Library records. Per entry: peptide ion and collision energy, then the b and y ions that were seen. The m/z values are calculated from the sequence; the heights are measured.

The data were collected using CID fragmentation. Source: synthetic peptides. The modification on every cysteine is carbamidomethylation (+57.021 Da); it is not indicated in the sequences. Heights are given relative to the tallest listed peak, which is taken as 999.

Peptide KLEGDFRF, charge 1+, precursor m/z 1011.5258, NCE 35
322.187;120 = y(2),469.256;999 = y(3),543.277;30 = b(5),584.283;10 = y(4),641.304;280 = y(5),690.346;20 = b(6)
770.347;30 = y(6),846.447;370 = b(7),883.431;30 = y(7)

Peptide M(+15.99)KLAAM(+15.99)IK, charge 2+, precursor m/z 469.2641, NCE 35
147.113;50 = y(1),260.197;110 = y(2),276.138;370 = b(2),339.669;30 = b(6)^2,389.222;450 = b(3),395.746;80 = y(7)^2
407.232;100 = y(3),460.259;380 = b(4),478.269;180 = y(4),531.296;60 = b(5),549.307;869 = y(5),662.391;999 = y(6)
678.331;150 = b(6),790.486;60 = y(7),791.415;230 = b(7)

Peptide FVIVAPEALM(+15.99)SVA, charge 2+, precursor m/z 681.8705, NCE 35
247.144;95 = b(2),360.228;238 = b(3),423.191;95 = y(4),459.297;523 = b(4),530.334;856 = b(5),536.275;143 = y(5)
607.312;95 = y(6),627.386;190 = b(6),756.429;143 = b(7),827.466;143 = b(8),833.407;999 = y(8),904.444;999 = y(9)
940.550;143 = b(9),1003.513;190 = y(10),1087.586;95 = b(10),1174.618;143 = b(11)

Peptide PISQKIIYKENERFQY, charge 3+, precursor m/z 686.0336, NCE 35
211.144;20 = b(2),426.235;10 = b(4),457.208;30 = y(3),536.332;20 = b(9)^2,554.330;20 = b(5),557.270;40 = y(8)^2
600.853;30 = b(10)^2,613.309;30 = y(4),638.801;60 = y(9)^2,657.874;30 = b(11)^2,667.414;20 = b(6),695.344;30 = y(10)^2
742.352;20 = y(5),751.886;50 = y(11)^2,780.498;40 = b(7),800.446;30 = b(13)^2,815.933;110 = y(12)^2,856.395;80 = y(6)
873.981;40 = b(14)^2,879.962;60 = y(13)^2,923.478;999 = y(14)^2,938.010;90 = b(15)^2,943.561;40 = b(8),980.020;120 = y(15)^2
985.437;150 = y(7),1113.532;30 = y(8),1276.596;20 = y(9),1389.680;20 = y(10)

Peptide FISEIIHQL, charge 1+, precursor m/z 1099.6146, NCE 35
397.219;210 = y(3),477.234;40 = b(4),510.303;100 = y(4),590.318;80 = b(5),623.388;40 = y(5),703.403;70 = b(6)
752.430;40 = y(6),839.462;120 = y(7),840.461;549 = b(7),952.546;10 = y(8),968.520;999 = b(8)

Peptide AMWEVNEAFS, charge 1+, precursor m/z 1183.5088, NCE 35
518.207;30 = b(4),567.241;20 = y(5),617.275;70 = b(5),666.309;30 = y(6),731.318;30 = b(6),795.352;20 = y(7)
860.361;240 = b(7),931.398;430 = b(8),981.431;40 = y(8),1078.466;999 = b(9)

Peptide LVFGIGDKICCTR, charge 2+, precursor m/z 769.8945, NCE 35
276.167;26 = y(2),360.228;13 = b(3),417.250;39 = b(4),436.197;26 = y(3),476.721;13 = y(7)^2,505.231;39 = y(8)^2
530.334;39 = b(5),561.773;53 = y(9)^2,587.355;26 = b(6),590.284;210 = y(10)^2,596.228;197 = y(4),632.315;26 = b(11)^2
663.818;999 = y(11)^2,702.382;66 = b(7),709.312;145 = y(5),713.352;145 = y(12)^2,830.477;26 = b(8),837.407;210 = y(6)
943.561;92 = b(9),952.434;92 = y(7),1009.455;539 = y(8),1103.592;26 = b(10),1122.539;66 = y(9),1179.561;105 = y(10)
1263.622;13 = b(11),1326.629;79 = y(11),1364.670;26 = b(12)

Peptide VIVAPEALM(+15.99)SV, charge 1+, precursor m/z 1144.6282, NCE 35
383.265;30 = b(4),536.275;30 = y(5),609.361;40 = b(6),680.398;140 = b(7),762.370;999 = y(7),793.482;250 = b(8)
833.407;669 = y(8),932.476;190 = y(9),940.517;549 = b(9),1027.549;380 = b(10),1045.560;40 = y(10)

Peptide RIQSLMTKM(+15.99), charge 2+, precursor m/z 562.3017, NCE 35
166.053;193 = y(1),270.192;81 = b(2),294.148;145 = y(2),299.687;113 = b(5)^2,320.164;32 = y(5)^2,365.207;32 = b(6)^2
395.196;226 = y(3),398.251;145 = b(3),415.731;48 = b(7)^2,479.779;177 = b(8)^2,484.251;32 = y(8)^2,485.283;81 = b(4)
526.236;210 = y(4),598.367;306 = b(5),639.320;64 = y(5),726.352;32 = y(6),729.408;935 = b(6),830.455;999 = b(7)
958.550;790 = b(8)